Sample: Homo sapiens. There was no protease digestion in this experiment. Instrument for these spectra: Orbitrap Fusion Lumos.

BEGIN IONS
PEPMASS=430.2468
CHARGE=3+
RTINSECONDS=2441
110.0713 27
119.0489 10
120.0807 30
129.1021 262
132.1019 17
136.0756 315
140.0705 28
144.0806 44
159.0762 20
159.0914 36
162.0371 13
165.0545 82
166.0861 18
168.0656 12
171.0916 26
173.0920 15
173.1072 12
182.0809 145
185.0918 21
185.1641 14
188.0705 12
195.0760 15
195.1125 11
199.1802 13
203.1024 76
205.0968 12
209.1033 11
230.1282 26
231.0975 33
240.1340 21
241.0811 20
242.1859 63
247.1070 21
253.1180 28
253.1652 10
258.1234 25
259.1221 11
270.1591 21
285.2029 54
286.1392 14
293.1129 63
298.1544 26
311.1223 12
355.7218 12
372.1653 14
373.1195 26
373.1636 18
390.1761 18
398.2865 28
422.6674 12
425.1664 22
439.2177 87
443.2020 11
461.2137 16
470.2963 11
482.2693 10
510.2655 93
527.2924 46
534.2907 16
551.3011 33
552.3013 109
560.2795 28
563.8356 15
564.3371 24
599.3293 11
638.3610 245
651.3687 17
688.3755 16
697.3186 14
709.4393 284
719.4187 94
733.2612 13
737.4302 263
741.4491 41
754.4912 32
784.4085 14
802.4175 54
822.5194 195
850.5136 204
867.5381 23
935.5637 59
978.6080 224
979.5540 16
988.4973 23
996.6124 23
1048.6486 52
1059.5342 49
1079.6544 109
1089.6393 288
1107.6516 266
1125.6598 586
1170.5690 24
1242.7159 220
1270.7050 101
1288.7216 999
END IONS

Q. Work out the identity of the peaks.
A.
182.0809  y1
311.1223  y2
439.2177  y3
552.3013  y4
651.3687  y5
935.5637  y7
1048.6486  y8
241.0811  b2
510.2655  b4
638.3610  b5
737.4302  b6
850.5136  b7
978.6080  b8
1107.6516  b9
293.1129  y2-H2O
534.2907  y4-H2O
719.4187  b6-H2O
1089.6393  b9-H2O
482.2693  a4
822.5194  a7
1079.6544  a9
1288.7216  p
398.2865  internal-LRK
470.2963  internal-VIKE
136.0756  Imm-Y

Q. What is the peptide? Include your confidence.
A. [Gln->pyro-Glu]-QELRKVIKEY [0.99]

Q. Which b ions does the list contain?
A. b2, b4, b5, b6, b7, b8 and b9.

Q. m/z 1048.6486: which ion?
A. Ion: y8. m/z: 1048.6486. Corresponds to the last 8 residues (LRKVIKEY), charge 1+.